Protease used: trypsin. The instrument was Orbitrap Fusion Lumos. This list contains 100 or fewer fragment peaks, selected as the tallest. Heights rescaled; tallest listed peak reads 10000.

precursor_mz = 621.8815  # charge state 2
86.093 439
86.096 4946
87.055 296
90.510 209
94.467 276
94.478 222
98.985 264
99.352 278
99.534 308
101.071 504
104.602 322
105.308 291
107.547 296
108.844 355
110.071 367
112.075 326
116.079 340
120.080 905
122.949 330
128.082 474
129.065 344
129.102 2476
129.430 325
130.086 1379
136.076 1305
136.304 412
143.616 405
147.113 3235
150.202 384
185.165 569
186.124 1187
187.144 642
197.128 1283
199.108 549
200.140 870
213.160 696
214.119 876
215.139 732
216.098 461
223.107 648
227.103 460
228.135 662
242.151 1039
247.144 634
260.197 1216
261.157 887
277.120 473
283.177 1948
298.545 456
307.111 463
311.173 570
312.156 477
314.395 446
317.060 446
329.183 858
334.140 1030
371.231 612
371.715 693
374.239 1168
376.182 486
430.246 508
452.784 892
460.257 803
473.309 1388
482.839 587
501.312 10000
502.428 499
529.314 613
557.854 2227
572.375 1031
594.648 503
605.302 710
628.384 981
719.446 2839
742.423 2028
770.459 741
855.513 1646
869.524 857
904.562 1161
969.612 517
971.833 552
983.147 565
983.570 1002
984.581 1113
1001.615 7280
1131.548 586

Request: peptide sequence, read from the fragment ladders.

For precursor m/z 621.8815 and charge 2+: neutral mass 1241.748 Da.

y ions: C-terminus first, starting mass water plus a proton (19.018):
y1 147.113: +128.095 = K
y2 260.197: +113.084 = L/I
y3 374.239: +114.042 = N
y4 473.309: +99.070 = V
y5 572.375: +99.066 = V
y6 719.446: +147.071 = F
y7 904.562: +185.116 = K(+57.02)
y8 1001.615: +97.053 = P
Subtract the last y ion from the whole peptide (MH+): 241.14 = a gap (could be L/I + Q, in either order)

b ions in order from the N-terminus, measured from a proton (1.007):
b ion 129.065: +128.058 = a gap (could be Q, or A + G, in either order)
b ion 242.151: +113.086 = L/I
b ion 770.459: +528.308 = residues not identified by this step
b ion 869.524: +99.065 = V
b ion 983.570: +114.046 = N
Last b ion to MH+ minus water: 241.18 = a gap (could be K + L/I, in either order)

These singly charged ions give only part of the sequence: {128.058}LPK[Carbamidomethyl]FVVNLK. I and L are not distinguished.

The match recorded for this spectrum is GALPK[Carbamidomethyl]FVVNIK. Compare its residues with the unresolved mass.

- GA: calculated 128.059, observed 128.058
The whole peptide comes to 1241.750 Da, against 1241.748 measured.

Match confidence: 0.90
Annotated peaks: 501.312 y8++, 1001.615 y8, 86.096 immonium L/I, 147.113 y1, 719.446 y6, 129.102 y1-H2O, 557.854 y9++, 742.423 internal PK[Carbamidomethyl]FVVN, 283.177 internal PK[Carbamidomethyl], 473.309 y4, 130.086 y1-NH3, 260.197 y2, 186.124 internal VN-CO, 374.239 y3, 904.562 y7, 984.581 y8-NH3, 242.151 b3, 572.375 y5, 983.570 b9, 628.384 internal PK[Carbamidomethyl]FVV, 120.080 immonium F, 452.784 y7++, 214.119 internal VN, 200.140 internal NI-CO, 869.524 b8, 460.257 internal FVVN, 770.459 b7, 228.135 internal NI, 247.144 internal FV, 529.314 internal PK[Carbamidomethyl]FV, 430.246 internal PK[Carbamidomethyl]F, 101.071 a2, 129.065 b2, 87.055 immonium N